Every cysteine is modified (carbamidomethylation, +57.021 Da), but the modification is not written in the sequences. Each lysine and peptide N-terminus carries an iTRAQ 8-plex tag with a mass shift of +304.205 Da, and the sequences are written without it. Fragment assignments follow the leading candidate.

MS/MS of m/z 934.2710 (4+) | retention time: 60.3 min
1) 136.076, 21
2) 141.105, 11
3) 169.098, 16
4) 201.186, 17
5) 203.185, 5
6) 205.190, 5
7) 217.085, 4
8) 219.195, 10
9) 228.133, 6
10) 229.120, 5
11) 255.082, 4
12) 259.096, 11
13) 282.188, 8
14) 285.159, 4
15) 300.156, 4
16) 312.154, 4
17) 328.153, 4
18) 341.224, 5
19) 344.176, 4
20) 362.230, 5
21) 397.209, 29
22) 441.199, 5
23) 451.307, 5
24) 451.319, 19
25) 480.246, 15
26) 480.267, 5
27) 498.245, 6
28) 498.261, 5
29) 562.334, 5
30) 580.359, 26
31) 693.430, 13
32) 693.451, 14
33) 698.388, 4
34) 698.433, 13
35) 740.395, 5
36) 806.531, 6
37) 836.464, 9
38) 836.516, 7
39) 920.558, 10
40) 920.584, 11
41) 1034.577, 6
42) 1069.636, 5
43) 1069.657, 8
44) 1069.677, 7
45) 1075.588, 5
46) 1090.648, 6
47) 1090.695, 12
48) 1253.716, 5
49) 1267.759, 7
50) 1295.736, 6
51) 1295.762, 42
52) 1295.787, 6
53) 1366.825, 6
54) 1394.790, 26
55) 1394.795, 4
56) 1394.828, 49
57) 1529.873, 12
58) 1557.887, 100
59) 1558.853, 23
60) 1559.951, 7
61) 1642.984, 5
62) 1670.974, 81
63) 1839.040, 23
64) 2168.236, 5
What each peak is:
136.076 Y immonium
141.105 internal-PA-CO
169.098 internal-PA
217.085 internal-DT
228.133 internal-IN
229.120 internal-EV
285.159 internal-GIN
300.156 internal-ALD
341.224 internal-INL
344.176 internal-TIE
362.230 b1
397.209 internal-PALD
451.319 y1
498.261 internal-PALDT
562.334 y2-H2O
580.359 y2
693.451 y3
806.531 y4
920.584 y5
1069.677 b7
1075.588 b17-H2O²⁺
1090.695 y7
1253.716 y8
1267.759 a9
1295.762 b9
1366.825 a10
1394.828 b10
1557.887 b11
1642.984 a12
1670.974 b12
1839.040 b14
2168.236 b17
Candidate: GVLRPLEPEVYIPALDTIEAYGINLIEK [99%]
Mods: only the fixed ones | Calculated monoisotopic mass: 3733.1167 Da | Share of listed intensity explained: 66% | Bond coverage: 15 of 27 | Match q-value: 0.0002 | Protein match: Uncharacterized protein (Ahy_A01g001768, A0A445EPD7) | Position in protein: 1107-1134 | Neutral mass: 3733.055 Da | Residues the ladder does not order: V2-E7, P8-E9, P13-A14, L15-T17, I18-A20, G22-I23

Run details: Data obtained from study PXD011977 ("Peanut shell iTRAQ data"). The sample was obtained from Arachis hypogaea. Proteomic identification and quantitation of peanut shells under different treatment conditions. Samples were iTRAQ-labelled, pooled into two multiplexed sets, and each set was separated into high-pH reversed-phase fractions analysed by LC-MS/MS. Sample conditions: run type: fraction series; material: shell; extract: high-pH reversed-phase peptide fraction; itraq channels: mixed treatment conditions. The peptides come from proteins digested with trypsin. Spectra from TripleTOF 5600.